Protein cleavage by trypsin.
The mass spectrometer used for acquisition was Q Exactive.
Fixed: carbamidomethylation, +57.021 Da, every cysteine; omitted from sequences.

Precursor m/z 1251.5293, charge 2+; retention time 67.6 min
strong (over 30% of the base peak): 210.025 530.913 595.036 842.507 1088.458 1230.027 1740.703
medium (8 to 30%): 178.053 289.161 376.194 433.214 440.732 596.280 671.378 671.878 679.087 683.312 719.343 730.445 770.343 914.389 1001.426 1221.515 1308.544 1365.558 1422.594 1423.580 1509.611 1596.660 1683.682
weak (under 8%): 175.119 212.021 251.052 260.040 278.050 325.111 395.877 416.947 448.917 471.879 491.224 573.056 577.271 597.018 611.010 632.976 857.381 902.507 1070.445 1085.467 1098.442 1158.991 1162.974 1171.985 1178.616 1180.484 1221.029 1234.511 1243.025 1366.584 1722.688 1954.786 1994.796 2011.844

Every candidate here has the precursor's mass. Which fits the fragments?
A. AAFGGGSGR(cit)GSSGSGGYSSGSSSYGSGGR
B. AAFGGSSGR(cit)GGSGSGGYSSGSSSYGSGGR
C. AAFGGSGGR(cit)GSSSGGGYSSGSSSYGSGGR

C
b and y ions matched: 19 for A, 18 for B and 22 for C.

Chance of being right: 0.90
What each peak is:
| m/z | ion |
|---|---|
| 175.12 | y1 +R |
| 289.16 | y3 +GG |
| 376.19 | y4 +S |
| 433.21 | y5 +G |
| 596.28 | y6 +Y |
| 683.31 | y7 +S |
| 770.34 | y8 +S |
| 857.38 | y9 +S |
| 914.39 | y10 +G |
| 1001.43 | y11 +S |
| 1088.46 | y12 +S |
| 1308.54 | y14 +GY |
| 1365.56 | y15 +G |
| 1422.59 | y16 +G |
| 1509.61 | y17 +S |
| 1596.66 | y18 +S |
| 1683.68 | y19 +S |
| 1740.70 | y20 +G |
| 1954.79 | y22 +GR(cit) |
| 2011.84 | y23 +G |
| 1180.48 | y27^2+ |
| 491.22 | b6 |
| 1070.45 | y12-18 |
| 1722.69 | y20-18 |
| 1994.80 | y23-17 |
| 1171.99 | y27-17^2+ |
| 1234.51 | b16-17 |
| 1098.44 | b26-18^2+ |
| 1243.03 | prec-17^2+ |